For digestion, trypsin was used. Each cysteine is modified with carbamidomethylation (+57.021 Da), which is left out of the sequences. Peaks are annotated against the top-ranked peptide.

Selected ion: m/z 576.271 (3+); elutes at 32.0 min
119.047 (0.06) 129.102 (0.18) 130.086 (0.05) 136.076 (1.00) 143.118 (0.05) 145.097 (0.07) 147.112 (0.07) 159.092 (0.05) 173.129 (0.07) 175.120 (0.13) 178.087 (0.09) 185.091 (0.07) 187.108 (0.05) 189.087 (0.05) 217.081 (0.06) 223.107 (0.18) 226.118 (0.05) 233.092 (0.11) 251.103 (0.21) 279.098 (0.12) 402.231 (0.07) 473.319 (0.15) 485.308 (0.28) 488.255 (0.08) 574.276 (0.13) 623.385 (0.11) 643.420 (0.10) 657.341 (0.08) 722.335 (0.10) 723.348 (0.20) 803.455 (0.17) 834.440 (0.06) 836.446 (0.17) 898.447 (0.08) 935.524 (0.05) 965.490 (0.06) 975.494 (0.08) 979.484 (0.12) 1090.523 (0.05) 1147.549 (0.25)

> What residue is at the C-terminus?
That is arginine (R).

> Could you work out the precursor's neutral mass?
By the relation M = (m/z − 1.00728) × 3, M is 1725.791 Da.

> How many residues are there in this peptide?
16 residues long.

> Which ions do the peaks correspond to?
175.120 y1; 473.319 y4; 643.420 y6; 803.455 y7; 402.231 y7 2+; 975.494 y9; 488.255 y9 2+; 1090.523 y10; 1147.549 y11; 574.276 y11 2+; 279.098 b2; 251.103 a2; 189.087 internal DT-CO; 217.081 internal DT; 136.076 immonium Y

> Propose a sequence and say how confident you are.
1) YDTTVGDGDCGIGLKR [90%]

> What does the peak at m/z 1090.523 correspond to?
The ion at m/z 1090.523 is y10, corresponding to the last 10 residues (DGDCGIGLKR), charge 1+.